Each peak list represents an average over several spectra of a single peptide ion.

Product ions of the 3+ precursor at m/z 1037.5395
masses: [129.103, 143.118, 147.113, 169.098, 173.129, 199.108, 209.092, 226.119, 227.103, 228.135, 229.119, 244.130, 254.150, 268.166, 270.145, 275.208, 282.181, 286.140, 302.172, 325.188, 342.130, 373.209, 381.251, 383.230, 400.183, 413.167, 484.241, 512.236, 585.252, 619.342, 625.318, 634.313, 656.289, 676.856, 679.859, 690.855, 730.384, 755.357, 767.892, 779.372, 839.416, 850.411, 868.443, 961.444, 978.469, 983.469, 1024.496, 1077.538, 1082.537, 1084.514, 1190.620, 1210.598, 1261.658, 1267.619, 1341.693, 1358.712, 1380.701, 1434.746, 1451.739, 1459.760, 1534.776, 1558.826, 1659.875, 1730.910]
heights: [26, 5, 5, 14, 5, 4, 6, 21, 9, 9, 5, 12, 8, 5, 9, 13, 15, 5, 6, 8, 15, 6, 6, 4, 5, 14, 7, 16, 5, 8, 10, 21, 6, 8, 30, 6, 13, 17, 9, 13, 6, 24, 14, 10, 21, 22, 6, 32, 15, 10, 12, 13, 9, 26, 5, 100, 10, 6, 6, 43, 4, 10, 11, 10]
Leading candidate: DKPEDAVLDVQGIATVTPAIVQAC(+57.02)TQDKK
Match confidence: confident, 99%
Intensity explained: 90%
Bonds covered: 23 of 28
Stretches of unproven order: D1-K2, P3-D5, T25-D27
Fragment assignments:
y1-H2O: 129.103
y1: 147.113
internal PA: 169.098
internal TP: 199.108
b2-H2O: 226.119
b2-NH3: 227.103
internal VQ: 228.135
internal LD: 229.119
b2: 244.130
internal TPA: 270.145
y2: 275.208
internal PAI: 282.181
internal DAV: 286.140
internal TVT: 302.172
internal PED: 342.130
y3-NH3: 373.209
internal PAIV: 381.251
internal TPAI: 383.230
internal DVQG: 400.183
internal PEDA: 413.167
internal PEDAV: 512.236
b5: 585.252
y5: 619.342
internal PEDAVL: 625.318
b12^2: 634.313
b6: 656.289
y12^2: 679.859
b13^2: 690.855
y13^2: 730.384
b7: 755.357
b15-H2O^2: 767.892
y6: 779.372
y7: 850.411
b8: 868.443
y8-NH3: 961.444
y8: 978.469
b9: 983.469
y9: 1077.538
b10: 1082.537
y10: 1190.620
b11: 1210.598
y11: 1261.658
b12: 1267.619
y12-NH3: 1341.693
y12: 1358.712
b13: 1380.701
b14: 1451.739
y13: 1459.760
b15-H2O: 1534.776
y14: 1558.826
y15: 1659.875
y16: 1730.910

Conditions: The sample was taken from Escherichia coli. Spectra were acquired by HCD fragmentation.